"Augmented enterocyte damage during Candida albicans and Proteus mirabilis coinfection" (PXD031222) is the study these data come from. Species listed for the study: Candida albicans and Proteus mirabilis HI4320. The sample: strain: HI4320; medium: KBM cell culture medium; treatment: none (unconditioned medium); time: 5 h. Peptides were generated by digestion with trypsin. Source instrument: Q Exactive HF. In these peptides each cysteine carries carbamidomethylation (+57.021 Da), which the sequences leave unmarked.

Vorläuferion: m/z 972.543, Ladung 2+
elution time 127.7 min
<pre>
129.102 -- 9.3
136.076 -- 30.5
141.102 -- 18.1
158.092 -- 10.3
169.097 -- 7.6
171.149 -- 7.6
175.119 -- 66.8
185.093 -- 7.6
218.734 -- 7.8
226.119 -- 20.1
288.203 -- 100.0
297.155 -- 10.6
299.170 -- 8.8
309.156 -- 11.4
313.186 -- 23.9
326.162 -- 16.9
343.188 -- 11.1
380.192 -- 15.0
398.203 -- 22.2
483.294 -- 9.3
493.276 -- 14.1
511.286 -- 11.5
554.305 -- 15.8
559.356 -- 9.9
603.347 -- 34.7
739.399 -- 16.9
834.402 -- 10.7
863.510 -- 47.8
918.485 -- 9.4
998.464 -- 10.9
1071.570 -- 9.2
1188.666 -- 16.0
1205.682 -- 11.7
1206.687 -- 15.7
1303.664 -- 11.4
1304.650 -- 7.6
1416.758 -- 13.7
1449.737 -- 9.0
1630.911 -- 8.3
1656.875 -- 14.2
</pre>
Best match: APQTLIDWRPIVHELR, secure
Chemical formula: C89H142N26O23
Monoisotopic mass: 1943.0741 Da
Bonds covered: 9 of 15
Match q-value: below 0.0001
Source protein: Xaa-Pro aminopeptidase (pepP, B4F0P2)
Position in protein: 156-171
Species: Proteus mirabilis
Order not shown by the fragments: A1-P2, I6-D7, W8-R9, P10-V12, H13-E14
Annotated peaks:
141.10  a2
158.09  y1-NH3
169.10  b2
175.12  y1
226.12  PQ internal
288.20  y2
297.16  b3
343.19  WR internal
380.19  b4-H2O
398.20  b4
483.29  a5
493.28  b5-H2O
511.29  b5
554.31  y4
603.35  y9^2
739.40  b7
863.51  y7
1188.67  y9-NH3
1205.68  y9
1206.69  y9 13C
1630.91  y13-NH3
1656.88  b14